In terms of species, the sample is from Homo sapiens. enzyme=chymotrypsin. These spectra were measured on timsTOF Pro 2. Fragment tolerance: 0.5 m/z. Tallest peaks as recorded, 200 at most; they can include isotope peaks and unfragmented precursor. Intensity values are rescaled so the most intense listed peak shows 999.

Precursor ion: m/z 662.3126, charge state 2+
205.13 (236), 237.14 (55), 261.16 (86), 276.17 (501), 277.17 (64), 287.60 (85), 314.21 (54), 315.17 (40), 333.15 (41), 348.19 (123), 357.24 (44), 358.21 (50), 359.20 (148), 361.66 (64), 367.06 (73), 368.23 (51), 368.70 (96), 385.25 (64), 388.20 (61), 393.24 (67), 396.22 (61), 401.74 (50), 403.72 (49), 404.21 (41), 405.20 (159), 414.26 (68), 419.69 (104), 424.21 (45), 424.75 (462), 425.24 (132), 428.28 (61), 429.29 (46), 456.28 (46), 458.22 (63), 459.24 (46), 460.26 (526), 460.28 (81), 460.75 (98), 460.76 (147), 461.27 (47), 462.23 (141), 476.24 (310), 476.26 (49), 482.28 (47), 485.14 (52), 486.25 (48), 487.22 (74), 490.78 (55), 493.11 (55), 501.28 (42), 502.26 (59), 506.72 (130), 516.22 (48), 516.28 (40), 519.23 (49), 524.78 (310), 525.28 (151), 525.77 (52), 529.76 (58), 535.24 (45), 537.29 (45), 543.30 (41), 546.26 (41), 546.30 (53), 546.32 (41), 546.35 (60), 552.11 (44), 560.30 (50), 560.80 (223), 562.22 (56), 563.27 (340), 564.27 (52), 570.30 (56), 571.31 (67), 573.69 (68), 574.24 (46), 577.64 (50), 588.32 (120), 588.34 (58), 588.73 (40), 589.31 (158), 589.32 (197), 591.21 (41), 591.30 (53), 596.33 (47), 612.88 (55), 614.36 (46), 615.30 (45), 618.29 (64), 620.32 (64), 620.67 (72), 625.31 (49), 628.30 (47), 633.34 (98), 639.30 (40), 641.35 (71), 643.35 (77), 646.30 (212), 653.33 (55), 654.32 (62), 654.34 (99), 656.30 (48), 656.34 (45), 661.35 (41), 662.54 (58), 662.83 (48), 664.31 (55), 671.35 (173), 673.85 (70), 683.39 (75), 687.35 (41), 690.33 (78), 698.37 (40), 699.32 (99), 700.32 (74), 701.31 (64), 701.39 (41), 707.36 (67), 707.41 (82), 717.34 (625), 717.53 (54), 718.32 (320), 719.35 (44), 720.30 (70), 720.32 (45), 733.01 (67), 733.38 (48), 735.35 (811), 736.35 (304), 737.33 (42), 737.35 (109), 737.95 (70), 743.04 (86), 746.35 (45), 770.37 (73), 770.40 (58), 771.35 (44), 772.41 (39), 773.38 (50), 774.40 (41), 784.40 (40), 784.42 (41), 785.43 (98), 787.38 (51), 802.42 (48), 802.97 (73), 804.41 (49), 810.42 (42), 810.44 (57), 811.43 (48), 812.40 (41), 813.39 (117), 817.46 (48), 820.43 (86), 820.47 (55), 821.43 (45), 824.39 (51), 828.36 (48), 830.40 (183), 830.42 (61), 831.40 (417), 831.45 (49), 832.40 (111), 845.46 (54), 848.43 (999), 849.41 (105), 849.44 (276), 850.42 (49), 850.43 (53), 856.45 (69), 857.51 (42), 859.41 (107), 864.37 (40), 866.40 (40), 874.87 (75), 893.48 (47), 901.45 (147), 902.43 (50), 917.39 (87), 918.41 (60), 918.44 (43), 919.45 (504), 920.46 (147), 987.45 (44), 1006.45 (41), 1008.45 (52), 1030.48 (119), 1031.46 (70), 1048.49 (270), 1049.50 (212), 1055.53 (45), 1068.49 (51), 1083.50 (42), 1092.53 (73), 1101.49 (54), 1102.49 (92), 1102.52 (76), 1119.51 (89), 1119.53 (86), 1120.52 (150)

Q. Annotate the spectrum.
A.
mz,ion
205.13,y1+
261.16,b2+
276.17,y2+
348.19,b3+
405.20,y3+
462.23,b4+
476.24,y4+
535.24,a5+
546.26,b5-NH3+
563.27,b5+
564.27,b5+ iso1
589.32,y5+
646.30,b6-H2O+
664.31,b6+
717.34,b7-H2O+
735.35,b7+
736.35,b7+ iso1
820.43,a8+
830.40,b8-H2O+
831.40,b8-NH3+
848.43,b8+
849.41,b8+ iso1
901.45,b9-H2O+
919.45,b9+
920.46,b9+ iso1
1030.48,b10-H2O+
1048.49,b10+
1049.50,b10+ iso1
1102.49,b11-NH3+
1119.51,b11+

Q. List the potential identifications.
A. M[Oxidation]LSNTTAIAEAW (99%)

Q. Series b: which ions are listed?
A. b2, b3, b4, b5, b6, b7, b8, b9, b10 and b11.

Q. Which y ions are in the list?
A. y1, y2, y3, y4 and y5.

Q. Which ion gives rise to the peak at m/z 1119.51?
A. m/z: 1119.51 | Ion: b11+ | Description: the first 11 residues (MLSNTTAIAEA), charge 1+

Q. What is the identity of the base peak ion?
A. The ion at m/z 848.43 is b8+, corresponding to the first 8 residues (MLSNTTAI), charge 1+.